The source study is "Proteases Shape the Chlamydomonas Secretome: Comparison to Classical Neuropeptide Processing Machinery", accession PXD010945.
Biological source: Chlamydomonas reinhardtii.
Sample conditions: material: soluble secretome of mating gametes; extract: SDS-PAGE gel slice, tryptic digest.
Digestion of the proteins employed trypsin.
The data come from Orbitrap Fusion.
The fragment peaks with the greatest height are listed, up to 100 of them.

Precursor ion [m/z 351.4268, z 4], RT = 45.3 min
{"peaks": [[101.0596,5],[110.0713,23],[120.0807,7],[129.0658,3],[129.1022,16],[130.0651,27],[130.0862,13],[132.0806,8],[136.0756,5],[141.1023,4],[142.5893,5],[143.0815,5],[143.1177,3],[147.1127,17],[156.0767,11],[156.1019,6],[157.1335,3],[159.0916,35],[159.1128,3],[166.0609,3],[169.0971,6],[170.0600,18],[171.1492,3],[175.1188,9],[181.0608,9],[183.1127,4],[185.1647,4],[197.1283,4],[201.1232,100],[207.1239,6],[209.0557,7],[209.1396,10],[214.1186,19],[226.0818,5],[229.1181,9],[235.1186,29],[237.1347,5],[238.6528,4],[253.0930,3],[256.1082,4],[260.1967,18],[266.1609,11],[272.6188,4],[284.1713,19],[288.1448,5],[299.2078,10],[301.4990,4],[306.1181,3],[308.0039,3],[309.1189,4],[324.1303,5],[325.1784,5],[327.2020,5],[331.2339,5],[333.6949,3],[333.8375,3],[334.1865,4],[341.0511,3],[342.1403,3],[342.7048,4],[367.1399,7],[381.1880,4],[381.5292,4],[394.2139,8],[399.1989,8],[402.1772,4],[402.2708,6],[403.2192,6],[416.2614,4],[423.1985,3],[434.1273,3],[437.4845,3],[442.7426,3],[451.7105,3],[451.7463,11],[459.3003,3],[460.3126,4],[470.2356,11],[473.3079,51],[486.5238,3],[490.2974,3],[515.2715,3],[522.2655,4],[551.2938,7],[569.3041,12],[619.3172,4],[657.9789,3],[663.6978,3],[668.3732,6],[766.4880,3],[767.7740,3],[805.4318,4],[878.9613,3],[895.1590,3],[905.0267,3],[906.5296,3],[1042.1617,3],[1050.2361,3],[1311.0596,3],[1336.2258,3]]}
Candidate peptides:
- ENWAPHVVADHK - almost certain, 99%
Elemental formula: C63H91N19O18; Backbone bonds with an ion: 9 of 11; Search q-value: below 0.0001; From protein: DJ-1/PfpI domain-containing protein (CHLRE_01g004950v5, A8JFZ4); Protein positions: 195-206; Precursor neutral mass: 1401.678 Da
Peak identities:
y1: 147.1127
y2: 284.1713
y2++: 142.5893
y3: 399.1989
y4: 470.2356
y5: 569.3041
y6: 668.3732
y7: 805.4318
y7++: 403.2192
y8++: 451.7463
y8+++: 301.4990
y9+++: 325.1784
y1-H2O: 129.1022
y1-NH3: 130.0862
y2-H2O: 266.1609
y3-H2O: 381.1880
y5-H2O: 551.2938
y7-H2O++: 394.2139
y8-H2O++: 442.7426
b2-H2O: 226.0818
a3: 402.1772
internal ADH: 324.1303
internal PHV: 334.1865
internal VADH: 423.1985
internal PHVVAD: 619.3172
imm. H: 110.0713
imm. W: 159.0916